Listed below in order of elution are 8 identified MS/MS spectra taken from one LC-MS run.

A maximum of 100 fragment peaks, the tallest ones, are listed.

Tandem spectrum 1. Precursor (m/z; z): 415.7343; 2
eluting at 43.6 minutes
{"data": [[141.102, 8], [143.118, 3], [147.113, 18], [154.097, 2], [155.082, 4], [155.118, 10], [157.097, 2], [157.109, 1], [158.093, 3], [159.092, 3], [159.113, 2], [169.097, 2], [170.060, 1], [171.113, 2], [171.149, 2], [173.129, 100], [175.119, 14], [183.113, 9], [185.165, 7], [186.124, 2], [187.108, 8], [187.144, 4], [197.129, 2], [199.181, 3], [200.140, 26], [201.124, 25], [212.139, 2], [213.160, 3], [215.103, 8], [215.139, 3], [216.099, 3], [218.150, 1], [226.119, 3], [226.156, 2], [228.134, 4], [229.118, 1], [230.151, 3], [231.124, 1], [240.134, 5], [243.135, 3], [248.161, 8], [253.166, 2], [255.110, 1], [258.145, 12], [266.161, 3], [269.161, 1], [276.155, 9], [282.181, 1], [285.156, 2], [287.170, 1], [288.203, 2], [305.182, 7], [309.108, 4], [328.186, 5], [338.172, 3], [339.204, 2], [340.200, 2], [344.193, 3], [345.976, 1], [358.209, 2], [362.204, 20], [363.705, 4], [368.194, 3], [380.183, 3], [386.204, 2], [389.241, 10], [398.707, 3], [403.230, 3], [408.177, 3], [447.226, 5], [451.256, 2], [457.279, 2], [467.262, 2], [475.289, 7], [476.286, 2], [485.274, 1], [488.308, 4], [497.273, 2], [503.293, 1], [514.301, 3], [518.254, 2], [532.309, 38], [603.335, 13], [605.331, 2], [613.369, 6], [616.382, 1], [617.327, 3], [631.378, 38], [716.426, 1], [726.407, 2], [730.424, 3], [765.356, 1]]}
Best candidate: NIDVLEK (prob. 99%)
Identified fragments:
mz,ion
147.11,y1+ +K
276.16,y2+ +E
389.24,y3+ +L
488.31,y4+ +V
603.34,y5+ +D
716.43,y6+ +I
228.13,b2+ +NI
258.15,y2-H2O+
200.14,a2+

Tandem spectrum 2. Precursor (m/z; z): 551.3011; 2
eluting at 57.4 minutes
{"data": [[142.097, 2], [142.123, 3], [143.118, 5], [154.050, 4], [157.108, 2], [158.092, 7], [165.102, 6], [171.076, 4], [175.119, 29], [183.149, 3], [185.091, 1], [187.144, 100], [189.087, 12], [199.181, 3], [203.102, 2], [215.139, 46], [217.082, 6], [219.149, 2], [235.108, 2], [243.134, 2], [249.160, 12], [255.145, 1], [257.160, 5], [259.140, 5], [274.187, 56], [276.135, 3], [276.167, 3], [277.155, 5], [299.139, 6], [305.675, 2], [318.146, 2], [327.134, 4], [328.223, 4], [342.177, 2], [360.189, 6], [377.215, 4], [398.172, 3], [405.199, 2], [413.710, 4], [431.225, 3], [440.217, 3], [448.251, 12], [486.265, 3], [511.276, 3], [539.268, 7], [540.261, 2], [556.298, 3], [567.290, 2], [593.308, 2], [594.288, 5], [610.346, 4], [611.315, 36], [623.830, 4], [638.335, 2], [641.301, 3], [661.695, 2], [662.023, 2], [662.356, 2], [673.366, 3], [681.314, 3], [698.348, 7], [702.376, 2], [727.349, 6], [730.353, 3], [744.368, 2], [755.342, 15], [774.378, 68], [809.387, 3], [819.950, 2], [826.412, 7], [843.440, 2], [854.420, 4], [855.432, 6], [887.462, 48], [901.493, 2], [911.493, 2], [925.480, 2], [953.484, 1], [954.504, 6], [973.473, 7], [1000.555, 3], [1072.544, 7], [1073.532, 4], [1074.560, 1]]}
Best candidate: TLIYATYTR (prob. 98%)
Identified fragments:
mz,ion
175.12,y1+ +R
276.17,y2+ +T
611.32,y5+ +ATY
774.38,y6+ +Y
887.46,y7+ +I
1000.56,y8+ +L
215.14,b2+ +TL
328.22,b3+ +I
157.11,y1-H2O+
158.09,y1-NH3+
259.14,y2-NH3+
593.31,y5-H2O+
594.29,y5-NH3+
187.14,a2+
235.11,YA internal
249.16,IY-CO internal
277.16,IY internal

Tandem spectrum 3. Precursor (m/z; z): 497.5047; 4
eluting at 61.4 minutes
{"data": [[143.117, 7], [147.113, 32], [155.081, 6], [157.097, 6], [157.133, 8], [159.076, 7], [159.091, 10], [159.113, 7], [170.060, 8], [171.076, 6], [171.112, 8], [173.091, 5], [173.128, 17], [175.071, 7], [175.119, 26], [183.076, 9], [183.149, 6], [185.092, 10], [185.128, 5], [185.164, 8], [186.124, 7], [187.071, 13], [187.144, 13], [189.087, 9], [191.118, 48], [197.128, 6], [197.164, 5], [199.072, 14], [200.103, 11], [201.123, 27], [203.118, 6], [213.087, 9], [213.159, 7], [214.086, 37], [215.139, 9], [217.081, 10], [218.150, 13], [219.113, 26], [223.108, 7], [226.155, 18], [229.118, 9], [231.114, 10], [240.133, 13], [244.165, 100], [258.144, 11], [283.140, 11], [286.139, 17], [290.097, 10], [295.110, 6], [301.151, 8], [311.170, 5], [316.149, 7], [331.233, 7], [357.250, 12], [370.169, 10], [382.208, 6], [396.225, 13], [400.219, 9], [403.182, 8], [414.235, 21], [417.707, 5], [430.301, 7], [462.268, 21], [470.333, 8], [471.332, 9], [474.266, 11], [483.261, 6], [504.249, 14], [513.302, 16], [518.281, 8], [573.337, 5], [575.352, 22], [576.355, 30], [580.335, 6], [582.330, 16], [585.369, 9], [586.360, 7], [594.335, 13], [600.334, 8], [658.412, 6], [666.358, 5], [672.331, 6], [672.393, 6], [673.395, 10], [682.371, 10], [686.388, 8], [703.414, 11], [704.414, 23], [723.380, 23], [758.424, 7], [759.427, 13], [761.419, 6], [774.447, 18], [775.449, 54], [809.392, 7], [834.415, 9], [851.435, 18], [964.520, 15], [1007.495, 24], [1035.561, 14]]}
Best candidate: FM[+15.9949]ETVAEKALQEYRQK (prob. 90%)
Identified fragments:
mz,ion
147.11,y1+ +K
594.34,y4+ +YRQ
723.38,y5+ +E
851.44,y6+ +Q
964.52,y7+ +L
1035.56,y8+ +A
518.28,y8++
582.33,y9++ +K
682.37,y11++ +AE
295.11,b2+ +FM[+15.9949]
258.14,y2-NH3+
834.42,y6-NH3+
417.71,y6-NH3++
231.11,b2-CH4SO+
Probably mixed in: DGKLVSESSDILPK/3 at m/z 496.60, with y2+ 244.17, b3+ 301.15, y3+ 357.25, b4+ 414.24, y4+ 470.33, b5+ 513.30, b6+ 600.33, y6+ 672.39, y7+ 759.43

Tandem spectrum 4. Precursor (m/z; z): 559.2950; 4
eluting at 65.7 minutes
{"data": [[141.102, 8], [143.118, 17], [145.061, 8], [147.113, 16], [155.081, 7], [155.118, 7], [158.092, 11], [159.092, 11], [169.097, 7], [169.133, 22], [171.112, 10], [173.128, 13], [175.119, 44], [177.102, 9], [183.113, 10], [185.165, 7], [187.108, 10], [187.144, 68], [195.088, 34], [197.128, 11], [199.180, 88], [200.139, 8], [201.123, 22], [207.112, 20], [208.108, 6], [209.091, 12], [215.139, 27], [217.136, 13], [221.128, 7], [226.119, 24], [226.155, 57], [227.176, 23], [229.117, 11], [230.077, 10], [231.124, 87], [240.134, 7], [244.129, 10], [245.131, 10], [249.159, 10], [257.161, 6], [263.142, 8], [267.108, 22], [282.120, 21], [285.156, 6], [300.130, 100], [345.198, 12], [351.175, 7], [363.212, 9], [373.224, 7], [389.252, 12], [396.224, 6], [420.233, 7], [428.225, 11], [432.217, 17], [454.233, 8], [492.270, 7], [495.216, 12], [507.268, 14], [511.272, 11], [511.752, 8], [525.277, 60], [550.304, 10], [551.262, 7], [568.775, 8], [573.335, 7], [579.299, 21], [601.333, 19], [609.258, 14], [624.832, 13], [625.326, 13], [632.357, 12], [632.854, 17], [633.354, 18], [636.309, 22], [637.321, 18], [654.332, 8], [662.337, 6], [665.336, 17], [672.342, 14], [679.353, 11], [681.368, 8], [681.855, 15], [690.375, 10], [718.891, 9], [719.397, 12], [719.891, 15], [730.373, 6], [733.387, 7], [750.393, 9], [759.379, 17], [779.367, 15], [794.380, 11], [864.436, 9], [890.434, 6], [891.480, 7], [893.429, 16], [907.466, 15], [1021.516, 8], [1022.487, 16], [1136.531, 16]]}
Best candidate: IIDKNGIHELDNISFPKHGS (prob. 90%)
Identified fragments:
mz,ion
300.13,y3+ +HGS
428.23,y4+ +K
525.28,y5+ +P
263.14,y5++
672.34,y6+ +F
759.38,y7+ +S
227.18,b2+ +II
624.83,b11++
681.86,b12++ +N
145.06,y2-H2O+
282.12,y3-H2O+
507.27,y5-H2O+
654.33,y6-H2O+
199.18,a2+
285.16,NGI internal
363.21,PKH internal
373.22,FPK internal
420.23,PKHG internal
495.22,HELD internal

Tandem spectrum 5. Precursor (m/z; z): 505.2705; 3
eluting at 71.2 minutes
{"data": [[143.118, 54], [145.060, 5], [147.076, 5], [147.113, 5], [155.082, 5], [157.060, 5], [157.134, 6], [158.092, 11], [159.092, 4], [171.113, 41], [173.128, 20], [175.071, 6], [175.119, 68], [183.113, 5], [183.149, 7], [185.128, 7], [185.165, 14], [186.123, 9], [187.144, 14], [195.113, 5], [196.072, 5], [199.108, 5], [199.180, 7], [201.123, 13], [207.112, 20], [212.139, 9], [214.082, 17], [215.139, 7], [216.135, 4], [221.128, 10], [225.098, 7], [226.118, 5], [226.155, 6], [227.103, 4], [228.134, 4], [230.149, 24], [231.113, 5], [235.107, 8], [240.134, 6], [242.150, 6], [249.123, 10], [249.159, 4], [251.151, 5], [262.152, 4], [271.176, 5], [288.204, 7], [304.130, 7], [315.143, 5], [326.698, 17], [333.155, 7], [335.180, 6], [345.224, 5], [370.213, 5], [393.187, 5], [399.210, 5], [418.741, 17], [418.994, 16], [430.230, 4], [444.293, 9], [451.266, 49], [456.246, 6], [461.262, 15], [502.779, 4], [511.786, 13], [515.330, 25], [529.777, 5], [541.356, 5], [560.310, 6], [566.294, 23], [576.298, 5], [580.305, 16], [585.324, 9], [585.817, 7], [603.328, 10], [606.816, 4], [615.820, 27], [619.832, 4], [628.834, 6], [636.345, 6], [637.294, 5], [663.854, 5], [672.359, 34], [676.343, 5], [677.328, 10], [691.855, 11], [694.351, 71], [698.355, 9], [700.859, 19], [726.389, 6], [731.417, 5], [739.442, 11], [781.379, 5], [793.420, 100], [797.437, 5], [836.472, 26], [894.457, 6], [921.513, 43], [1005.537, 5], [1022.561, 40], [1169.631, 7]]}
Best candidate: LGSSFTKVQDYLR (prob. 99%)
Identified fragments:
mz,ion
175.12,y1+ +R
288.20,y2+ +L
451.27,y3+ +Y
566.29,y4+ +D
694.35,y5+ +Q
793.42,y6+ +V
921.51,y7+ +K
461.26,y7++
1022.56,y8+ +T
511.79,y8++
1169.63,y9+ +F
585.32,y9++
628.83,y10++ +S
700.86,y12++ +GS
171.11,b2+ +LG
158.09,y1-NH3+
271.18,y2-NH3+
676.34,y5-H2O+
677.33,y5-NH3+
1005.54,y8-NH3+
502.78,y8-H2O++
619.83,y10-H2O++
691.86,y12-H2O++
240.13,b3-H2O+
143.12,a2+
230.15,a3+
145.06,GS internal
147.08,SS-CO internal
157.06,SS-H2O internal
175.07,SS internal
207.11,SF-CO internal
221.13,FT-CO internal
228.13,VQ internal
231.11,FT-H2O internal
235.11,SF internal
249.12,FT internal

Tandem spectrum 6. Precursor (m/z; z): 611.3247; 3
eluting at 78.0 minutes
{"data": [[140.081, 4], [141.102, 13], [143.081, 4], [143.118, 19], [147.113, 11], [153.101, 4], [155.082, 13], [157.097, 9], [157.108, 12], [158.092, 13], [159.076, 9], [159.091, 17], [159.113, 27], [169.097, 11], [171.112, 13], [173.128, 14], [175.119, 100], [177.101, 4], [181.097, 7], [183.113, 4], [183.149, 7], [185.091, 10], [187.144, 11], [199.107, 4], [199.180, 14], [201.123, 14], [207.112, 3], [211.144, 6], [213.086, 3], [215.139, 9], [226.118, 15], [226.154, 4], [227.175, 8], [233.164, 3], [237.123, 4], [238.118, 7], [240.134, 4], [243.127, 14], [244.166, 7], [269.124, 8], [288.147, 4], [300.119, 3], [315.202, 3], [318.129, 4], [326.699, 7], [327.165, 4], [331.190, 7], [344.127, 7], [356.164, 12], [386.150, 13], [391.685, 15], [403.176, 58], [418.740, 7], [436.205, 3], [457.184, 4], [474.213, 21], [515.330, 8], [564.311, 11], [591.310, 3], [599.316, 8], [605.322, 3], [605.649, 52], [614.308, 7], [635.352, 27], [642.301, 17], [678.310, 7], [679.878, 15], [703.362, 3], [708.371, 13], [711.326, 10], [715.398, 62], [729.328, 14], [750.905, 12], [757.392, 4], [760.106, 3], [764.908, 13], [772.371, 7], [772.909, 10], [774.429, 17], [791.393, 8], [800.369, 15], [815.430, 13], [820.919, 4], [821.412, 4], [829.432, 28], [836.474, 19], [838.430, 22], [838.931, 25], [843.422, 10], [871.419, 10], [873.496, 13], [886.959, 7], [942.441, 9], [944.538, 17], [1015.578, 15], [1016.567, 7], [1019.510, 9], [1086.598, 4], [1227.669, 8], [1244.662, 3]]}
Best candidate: RMDAPASAAAVRAFLER (prob. 99%)
Identified fragments:
mz,ion
175.12,y1+ +R
564.31,y4+ +FLE
635.35,y5+ +A
679.88,y13++
715.40,y14++ +A
772.91,y15++ +D
838.43,y16++ +M
288.15,b2+ +RM
403.18,b3+ +D
474.21,b4+ +A
642.30,b6+ +PA
729.33,b7+ +S
800.37,b8+ +A
871.42,b9+ +A
436.21,b9++
942.44,b10+ +A
599.32,b12++ +VR
708.37,b14++ +AF
764.91,b15++ +L
829.43,b16++ +E
157.11,y1-H2O+
158.09,y1-NH3+
774.43,y6-NH3+
873.50,y7-NH3+
944.54,y8-NH3+
1015.58,y9-NH3+
1086.60,y10-NH3+
1244.66,y12-NH3+
386.15,b3-NH3+
457.18,b4-NH3+
711.33,b7-H2O+
356.16,b7-H2O++
391.69,b8-H2O++
820.92,b16-NH3++
614.31,a6+
772.37,a8+
605.32,precursor-H2O+++
605.65,precursor-NH3+++
141.10,AP-CO internal
143.08,AA internal
143.12,AV-CO internal
159.08,AS internal
169.10,AP internal
171.11,AV internal
240.13,APA internal
327.17,APAS internal
838.93,y16++ isotope

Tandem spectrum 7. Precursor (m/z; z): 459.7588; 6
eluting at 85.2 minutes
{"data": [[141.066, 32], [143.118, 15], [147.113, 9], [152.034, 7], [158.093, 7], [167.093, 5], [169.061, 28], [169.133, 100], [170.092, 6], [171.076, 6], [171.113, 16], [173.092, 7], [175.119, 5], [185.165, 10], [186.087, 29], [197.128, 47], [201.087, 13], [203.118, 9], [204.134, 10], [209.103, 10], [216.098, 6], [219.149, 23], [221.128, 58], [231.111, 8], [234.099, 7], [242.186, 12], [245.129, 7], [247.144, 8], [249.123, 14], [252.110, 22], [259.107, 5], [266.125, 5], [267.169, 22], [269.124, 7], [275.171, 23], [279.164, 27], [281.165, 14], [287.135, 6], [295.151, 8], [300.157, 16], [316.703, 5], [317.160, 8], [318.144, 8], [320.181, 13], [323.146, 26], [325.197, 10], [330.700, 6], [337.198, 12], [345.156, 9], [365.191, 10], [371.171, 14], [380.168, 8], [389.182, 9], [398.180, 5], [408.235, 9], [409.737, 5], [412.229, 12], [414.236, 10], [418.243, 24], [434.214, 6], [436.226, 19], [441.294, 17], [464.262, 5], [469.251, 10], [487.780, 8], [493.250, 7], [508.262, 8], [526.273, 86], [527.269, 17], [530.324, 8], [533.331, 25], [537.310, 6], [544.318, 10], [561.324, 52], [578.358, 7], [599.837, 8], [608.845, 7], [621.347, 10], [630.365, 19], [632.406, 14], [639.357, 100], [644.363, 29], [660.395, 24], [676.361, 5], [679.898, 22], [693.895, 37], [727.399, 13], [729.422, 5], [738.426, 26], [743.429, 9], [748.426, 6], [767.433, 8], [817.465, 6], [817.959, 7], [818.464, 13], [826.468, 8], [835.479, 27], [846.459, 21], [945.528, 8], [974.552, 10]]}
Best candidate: ANTFVAELKGLDPARVHVPVIGGHAGK (prob. 90%)
Identified fragments:
mz,ion
147.11,y1+ +K
204.13,y2+ +G
275.17,y3+ +A
412.23,y4+ +H
469.25,y5+ +G
526.27,y6+ +G
639.36,y7+ +I
320.18,y7++
738.43,y8+ +V
835.48,y9+ +P
418.24,y9++
279.16,y9+++
186.09,b2+ +AN
287.14,b3+ +T
743.43,b21+++
169.06,b2-NH3+
269.12,b3-H2O+
158.09,a2+
252.11,GGH internal
266.13,GHA internal
300.16,VAE internal
323.15,GGHA internal
325.20,PAR internal
365.19,IGGH internal
414.24,KGLD internal
561.32,PARVH internal
660.40,PARVHV internal

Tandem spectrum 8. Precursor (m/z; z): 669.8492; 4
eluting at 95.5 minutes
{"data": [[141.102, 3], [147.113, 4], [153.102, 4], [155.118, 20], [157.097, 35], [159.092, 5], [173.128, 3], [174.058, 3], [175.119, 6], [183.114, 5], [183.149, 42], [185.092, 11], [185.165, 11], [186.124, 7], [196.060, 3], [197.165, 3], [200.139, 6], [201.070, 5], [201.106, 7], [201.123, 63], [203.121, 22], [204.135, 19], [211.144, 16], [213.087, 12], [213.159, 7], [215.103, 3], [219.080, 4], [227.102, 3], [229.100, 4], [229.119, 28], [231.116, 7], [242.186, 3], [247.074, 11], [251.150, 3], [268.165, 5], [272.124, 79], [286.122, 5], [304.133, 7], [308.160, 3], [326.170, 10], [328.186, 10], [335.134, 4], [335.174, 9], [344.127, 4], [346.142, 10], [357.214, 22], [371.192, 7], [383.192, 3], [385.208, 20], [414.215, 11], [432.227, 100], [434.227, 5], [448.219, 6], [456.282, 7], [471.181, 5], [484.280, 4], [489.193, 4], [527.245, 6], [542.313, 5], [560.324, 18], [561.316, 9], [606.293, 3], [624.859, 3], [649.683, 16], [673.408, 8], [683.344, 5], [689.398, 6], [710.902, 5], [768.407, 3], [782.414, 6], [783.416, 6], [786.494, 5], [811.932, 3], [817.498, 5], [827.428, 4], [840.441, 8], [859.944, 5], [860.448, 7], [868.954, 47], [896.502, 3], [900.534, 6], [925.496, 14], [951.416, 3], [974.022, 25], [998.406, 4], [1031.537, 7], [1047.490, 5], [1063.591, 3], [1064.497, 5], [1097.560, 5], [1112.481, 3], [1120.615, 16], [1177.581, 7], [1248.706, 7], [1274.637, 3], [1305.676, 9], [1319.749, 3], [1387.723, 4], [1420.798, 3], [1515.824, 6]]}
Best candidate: GVDIVMDPLGGSDTAKGYNLLKPMGK (prob. 99%)
Identified fragments:
mz,ion
147.11,y1+ +K
204.14,y2+ +G
335.17,y3+ +M
432.23,y4+ +P
560.32,y5+ +K
673.41,y6+ +L
786.49,y7+ +L
900.53,y8+ +N
1063.59,y9+ +Y
1120.62,y10+ +G
1248.71,y11+ +K
624.86,y11++
1319.75,y12+ +A
1420.80,y13+ +T
710.90,y13++
811.93,y15++ +SD
840.44,y16++ +G
868.95,y17++ +G
925.50,y18++ +L
974.02,y19++ +P
649.68,y19+++
1031.54,y20++ +D
157.10,b2+ +GV
272.12,b3+ +D
385.21,b4+ +I
484.28,b5+ +V
186.12,y2-H2O+
414.22,y4-H2O+
859.94,y17-H2O++
860.45,y17-NH3++
357.21,a4+
456.28,a5+
183.15,PL-CO internal
185.09,DP-CO internal
185.17,IV-CO internal
200.14,AK internal
201.11,PM-CO internal
201.12,DI-CO internal
203.12,VM-CO internal
211.14,PL internal
213.09,DP internal
213.16,IV internal
215.10,VD internal
219.08,MD-CO internal
229.10,PM internal
229.12,DI internal
231.12,VM internal
242.19,LK internal
247.07,MD internal
268.17,PLG internal
286.12,PMG internal
326.17,DPL internal
328.19,VDI internal
335.13,GYN internal
344.13,MDP internal
346.14,VMD internal
383.19,DPLG internal
448.22,GYNL internal
527.25,PLGGSD internal

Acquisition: The sample under study is from Equus caballus. Protease: trypsin. The peptide ions were fragmented by HCD.